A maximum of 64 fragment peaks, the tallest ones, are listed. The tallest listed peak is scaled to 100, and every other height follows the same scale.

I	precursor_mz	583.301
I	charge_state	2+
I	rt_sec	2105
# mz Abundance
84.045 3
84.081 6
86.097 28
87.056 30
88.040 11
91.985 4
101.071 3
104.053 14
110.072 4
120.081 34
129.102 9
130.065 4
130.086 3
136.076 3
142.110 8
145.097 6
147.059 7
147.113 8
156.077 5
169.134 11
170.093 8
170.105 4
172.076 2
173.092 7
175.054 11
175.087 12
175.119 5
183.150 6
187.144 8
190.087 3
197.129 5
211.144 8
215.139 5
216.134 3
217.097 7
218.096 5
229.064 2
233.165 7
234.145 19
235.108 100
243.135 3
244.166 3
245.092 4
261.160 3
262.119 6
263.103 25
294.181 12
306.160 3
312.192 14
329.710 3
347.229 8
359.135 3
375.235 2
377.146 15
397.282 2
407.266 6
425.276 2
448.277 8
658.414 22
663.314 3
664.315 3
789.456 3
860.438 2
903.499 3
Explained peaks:
y1: 147.113
y2: 234.145
y3: 347.229
y4: 448.277
y6: 658.414
y6^2: 329.710
y7: 789.456
y8: 903.499
b2: 263.103
b3: 377.146
y1-18: 129.102
y1-17: 130.086
y2-18: 216.134
b2-18: 245.092
b3-18: 359.135
a1: 88.040
a2: 235.108
internal-PL-28: 183.150
internal-LT-28: 187.144
internal-LT-18: 197.129
internal-PL: 211.144
internal-LT: 215.139
internal-FN: 262.119
internal-PLT-18: 294.181
internal-PLT: 312.192
internal-PLTI: 425.276
K-17 immonium: 84.081
L/I immonium: 86.097
N immonium: 87.056
M immonium: 104.053
F immonium: 120.081
Rank 1: DFNMPLTISK
Match probability: 0.99
Other contenders: none
Modified residues: none; Intensity explained: 72%; Backbone bonds with an ion: 7 of 9

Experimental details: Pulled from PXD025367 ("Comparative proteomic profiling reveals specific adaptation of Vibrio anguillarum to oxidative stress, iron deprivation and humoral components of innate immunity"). Recorded for this sample: organism: Vibrio anguillarum. Peptides were generated by digestion with trypsin. Fragmentation was carried out by HCD, with Q Exactive as the instrument.